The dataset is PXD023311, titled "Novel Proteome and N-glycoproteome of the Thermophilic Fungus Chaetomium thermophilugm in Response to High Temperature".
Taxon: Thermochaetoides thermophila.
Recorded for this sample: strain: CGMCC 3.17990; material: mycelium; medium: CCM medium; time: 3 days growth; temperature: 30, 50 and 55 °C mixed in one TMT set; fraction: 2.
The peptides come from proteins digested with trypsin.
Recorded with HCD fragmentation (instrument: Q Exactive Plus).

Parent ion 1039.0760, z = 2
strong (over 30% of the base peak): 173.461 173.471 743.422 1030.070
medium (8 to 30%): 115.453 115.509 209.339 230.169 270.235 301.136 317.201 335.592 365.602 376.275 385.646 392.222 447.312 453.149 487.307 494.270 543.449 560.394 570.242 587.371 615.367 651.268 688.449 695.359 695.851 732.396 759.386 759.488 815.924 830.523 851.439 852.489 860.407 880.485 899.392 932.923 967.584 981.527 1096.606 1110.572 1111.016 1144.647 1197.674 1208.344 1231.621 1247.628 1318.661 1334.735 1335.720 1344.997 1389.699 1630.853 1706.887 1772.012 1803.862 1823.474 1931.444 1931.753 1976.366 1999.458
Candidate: [+229.1629]-SVAQQHTEHAAQIAK[+229.1629], almost certain
Modified residues: a TMT 6/10/11-plex tag on the N-terminus and a TMT 6/10/11-plex tag on K15
Precursor mass error: -5.2 ppm
Matched intensity: 49%
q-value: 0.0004
Species: Chaetomium thermophilum
Peak labels: 230.169 whole tag; 317.201 b1; 376.275 y1; 447.312 y2; 487.307 b3; 560.394 y3; 587.371 a4; 615.367 b4; 688.449 y4; 695.359 b11++; 743.422 b5; 759.386 b12++; 759.488 y5; 815.924 b13++; 830.523 y6; 851.439 b14++; 852.489 a6; 880.485 b6; 967.584 y7; 981.527 b7; 1030.070 precursor-H2O++; 1110.572 b8; 1197.674 y9; 1247.628 b9; 1318.661 b10; 1334.735 y10; 1389.699 b11; 1630.853 b13